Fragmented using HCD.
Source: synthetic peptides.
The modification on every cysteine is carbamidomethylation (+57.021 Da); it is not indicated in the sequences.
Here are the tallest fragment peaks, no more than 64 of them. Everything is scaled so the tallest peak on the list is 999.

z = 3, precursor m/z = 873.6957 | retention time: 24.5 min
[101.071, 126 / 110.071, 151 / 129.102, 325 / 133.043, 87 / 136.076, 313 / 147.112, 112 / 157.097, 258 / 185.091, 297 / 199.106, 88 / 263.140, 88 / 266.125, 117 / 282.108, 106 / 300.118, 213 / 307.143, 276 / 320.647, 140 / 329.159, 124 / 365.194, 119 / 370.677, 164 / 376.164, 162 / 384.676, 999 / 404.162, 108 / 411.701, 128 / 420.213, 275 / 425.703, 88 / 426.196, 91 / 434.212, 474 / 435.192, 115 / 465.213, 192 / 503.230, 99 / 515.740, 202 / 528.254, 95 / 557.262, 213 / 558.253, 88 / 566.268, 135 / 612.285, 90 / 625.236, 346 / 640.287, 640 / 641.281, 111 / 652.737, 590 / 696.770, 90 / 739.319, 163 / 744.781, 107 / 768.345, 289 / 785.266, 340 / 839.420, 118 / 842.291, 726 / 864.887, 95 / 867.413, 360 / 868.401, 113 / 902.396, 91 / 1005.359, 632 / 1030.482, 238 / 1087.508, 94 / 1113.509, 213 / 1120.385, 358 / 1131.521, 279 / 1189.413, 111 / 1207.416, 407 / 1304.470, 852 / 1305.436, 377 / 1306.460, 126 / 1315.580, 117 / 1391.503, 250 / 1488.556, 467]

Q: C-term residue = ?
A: Lysine, written K.

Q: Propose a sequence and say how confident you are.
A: KCDVHQVYTPSPSDYGCCGTCK
Confidence: 0.99
Other possibilities: -

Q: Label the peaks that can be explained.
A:
101.071  Q immonium
110.071  H immonium
129.102  y1-H2O
133.043  C(cam) immonium
136.076  Y immonium
147.112  y1
157.097  int. PS-CO
185.091  int. PS
199.106  int. TP
263.140  int. VY
266.125  int. HQ
282.108  int. PSD-H2O
300.118  int. PSD
307.143  y2
320.647  b5 2+
365.194  int. VHQ
376.164  a3
384.676  b6 2+
404.162  b3
425.703  b7-NH3 2+
434.212  b7 2+
465.213  y4
503.230  b4
515.740  b8 2+
528.254  int. HQVY
557.262  b9-H2O 2+
566.268  b9 2+
625.236  y5
640.287  b5
652.737  y11 2+
744.781  y13 2+
768.345  b6
785.266  y6
839.420  a7
842.291  y7
867.413  b7
1005.359  y8
1030.482  b8
1113.509  b9-H2O
1120.385  y9
1131.521  b9
1189.413  y10-H2O
1207.416  y10
1304.470  y11
1391.503  y12
1488.556  y13

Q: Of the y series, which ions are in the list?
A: y1, y2, y4, y5, y6, y7, y8, y9, y10, y11, y12 and y13.